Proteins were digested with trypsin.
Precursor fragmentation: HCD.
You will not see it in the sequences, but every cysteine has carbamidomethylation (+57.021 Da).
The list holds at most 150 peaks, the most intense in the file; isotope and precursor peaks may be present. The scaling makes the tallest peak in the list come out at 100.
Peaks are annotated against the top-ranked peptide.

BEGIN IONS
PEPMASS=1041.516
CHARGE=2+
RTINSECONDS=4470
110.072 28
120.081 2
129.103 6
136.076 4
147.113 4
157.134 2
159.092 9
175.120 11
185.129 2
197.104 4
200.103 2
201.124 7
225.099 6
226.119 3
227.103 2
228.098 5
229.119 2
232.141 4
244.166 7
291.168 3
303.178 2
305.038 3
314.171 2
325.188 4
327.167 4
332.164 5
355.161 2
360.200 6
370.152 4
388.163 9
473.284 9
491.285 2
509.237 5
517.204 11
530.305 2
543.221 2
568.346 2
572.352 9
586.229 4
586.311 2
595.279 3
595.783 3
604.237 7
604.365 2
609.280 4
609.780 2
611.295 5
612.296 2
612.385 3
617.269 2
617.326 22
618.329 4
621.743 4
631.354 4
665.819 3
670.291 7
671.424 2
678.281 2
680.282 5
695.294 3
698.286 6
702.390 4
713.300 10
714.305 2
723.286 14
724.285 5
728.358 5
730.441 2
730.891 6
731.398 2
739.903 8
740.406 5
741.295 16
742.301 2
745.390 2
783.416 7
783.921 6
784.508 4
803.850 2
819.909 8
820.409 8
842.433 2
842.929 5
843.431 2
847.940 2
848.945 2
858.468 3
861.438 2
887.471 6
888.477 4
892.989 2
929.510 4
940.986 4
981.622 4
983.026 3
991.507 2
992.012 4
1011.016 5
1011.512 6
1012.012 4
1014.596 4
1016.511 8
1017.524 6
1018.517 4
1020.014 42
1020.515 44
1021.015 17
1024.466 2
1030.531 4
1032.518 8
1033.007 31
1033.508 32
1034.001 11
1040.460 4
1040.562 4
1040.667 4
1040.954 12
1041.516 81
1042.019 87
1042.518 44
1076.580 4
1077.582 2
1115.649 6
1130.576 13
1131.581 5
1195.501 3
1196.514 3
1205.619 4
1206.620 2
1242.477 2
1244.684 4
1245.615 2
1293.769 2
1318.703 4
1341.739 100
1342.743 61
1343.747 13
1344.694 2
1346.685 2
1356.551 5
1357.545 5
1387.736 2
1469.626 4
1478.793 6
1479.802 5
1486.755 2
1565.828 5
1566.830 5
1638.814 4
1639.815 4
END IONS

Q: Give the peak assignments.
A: y12 (1341.739) | parent^2+ iso1 (1042.019) | parent^2+ (1041.516) | y12 iso1 (1342.743) | parent^2+ iso2 (1042.518) | parent-NH3^2+ iso1 (1033.508) | parent-NH3^2+ (1033.007) | imm(H) (110.072) | b6 (741.295) | b6-H2O (723.286) | y12 iso2 (1343.747) | y1 (175.120) | parent-NH3^2+ iso2 (1034.001) | b4 (517.204) | a6 (713.300) | y5 (572.352) | imm(W) (159.092) | b3 (388.163) | y4 (473.284) | parent-H2O^2+ (1032.518) | y13^2+ (739.903) | b5 (604.237) | y14^2+ (783.416) | y3 (360.200) | y13 (1478.793) | y13-H2O^2+ (730.891) | SH internal (225.099) | y14^2+ iso1 (783.921) | y10 (1115.649) | y14 iso1 (1566.830) | y13^2+ iso1 (740.406) | y14 (1565.828) | b6-H2O iso1 (724.285) | y13 iso1 (1479.802) | b3-H2O (370.152) | y11 (1244.684) | y7 (784.508) | y2 (232.141) | y17^2+ iso1 (992.012) | b5-H2O (586.229) | SH-CO internal (197.104) | y9 (1014.596) | y16^2+ (940.986) | b6 iso1 (742.301) | y17^2+ (991.507) | y13-H2O^2+ iso1 (731.398) | y6 (671.424) | y15^2+ (847.940) | PE internal (227.103) | a6 iso1 (714.305)

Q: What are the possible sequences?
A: [+43.0058]-GTWESHPETTELVVLQGR
Confidence in the match: 0.99